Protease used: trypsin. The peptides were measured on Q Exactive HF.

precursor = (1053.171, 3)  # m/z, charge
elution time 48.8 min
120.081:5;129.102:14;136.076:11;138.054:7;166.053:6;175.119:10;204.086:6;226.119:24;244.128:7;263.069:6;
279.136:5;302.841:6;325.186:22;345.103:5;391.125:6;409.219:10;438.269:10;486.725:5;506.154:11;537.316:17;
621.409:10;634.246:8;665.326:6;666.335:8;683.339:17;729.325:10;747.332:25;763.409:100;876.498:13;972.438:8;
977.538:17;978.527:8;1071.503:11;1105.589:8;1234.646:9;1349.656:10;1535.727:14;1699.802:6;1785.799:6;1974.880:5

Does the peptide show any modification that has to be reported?
Yes, the peptide bears oxidation on M1.

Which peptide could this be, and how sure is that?
M(ox)DQDKLPQVISTSYGEDEQTIPEKYAR (99%)

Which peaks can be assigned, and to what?
136.08 (immonium Y); 175.12 (y1); 226.12 (internal PQ); 244.13 (internal DK); 263.07 (b2); 325.19 (internal PQV); 391.13 (b3); 409.22 (y3); 438.27 (internal LPQV); 486.73 (b8^2+); 506.15 (b4); 537.32 (y4); 634.25 (b5); 666.34 (y11-18^2+); 683.34 (b6-64); 729.33 (b6-18); 747.33 (b6); 763.41 (y6); 876.50 (y7); 972.44 (b8); 977.54 (y8); 1071.50 (b9); 1105.59 (y9); 1234.65 (y10); 1349.66 (y11); 1535.73 (y13); 1785.80 (y15)